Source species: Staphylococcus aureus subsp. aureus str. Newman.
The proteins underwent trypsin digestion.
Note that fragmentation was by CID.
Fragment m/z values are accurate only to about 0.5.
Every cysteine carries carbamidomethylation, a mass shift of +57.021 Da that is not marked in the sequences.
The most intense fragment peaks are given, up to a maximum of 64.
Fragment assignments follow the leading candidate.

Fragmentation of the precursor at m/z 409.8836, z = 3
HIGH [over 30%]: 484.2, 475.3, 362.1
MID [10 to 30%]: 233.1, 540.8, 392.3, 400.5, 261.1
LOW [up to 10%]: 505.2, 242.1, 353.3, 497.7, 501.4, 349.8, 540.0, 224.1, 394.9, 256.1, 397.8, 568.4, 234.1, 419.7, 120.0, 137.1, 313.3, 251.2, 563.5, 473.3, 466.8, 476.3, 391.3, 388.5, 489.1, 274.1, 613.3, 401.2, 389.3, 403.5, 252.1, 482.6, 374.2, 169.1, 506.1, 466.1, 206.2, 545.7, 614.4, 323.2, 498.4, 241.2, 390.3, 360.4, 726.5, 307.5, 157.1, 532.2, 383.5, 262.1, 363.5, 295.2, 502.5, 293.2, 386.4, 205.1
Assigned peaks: 473.3 is y(4); 419.7 is y(7) 2+ +DNK(+8); 484.2 is y(8) 2+ +E; 540.8 is y(9) 2+ +I; 261.1 is b(2) +FI; 505.2 is b(4) +ED; 137.1 is y(1)-H2O; 475.3 is y(8)-H2O 2+; 233.1 is a(2); 362.1 is a(3) or y(6) 2+; 506.1 is b(4) iso1
Proposed sequence: FIEDNK(+8)NGFK(+8)
Conf.: 95%
PTMs: a heavy SILAC label on K6 and a heavy SILAC label on K10
Elemental formula: C43[13C]12H82N10[15N]4O17
Matched intensity: 64%
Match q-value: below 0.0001
Source protein: Ketol-acid reductoisomerase (NADP(+)) (ilvC, A6QIQ2)
Position in protein: 290-299
Species: Staphylococcus aureus
Order not shown by the fragments: N5-K6, N7-K10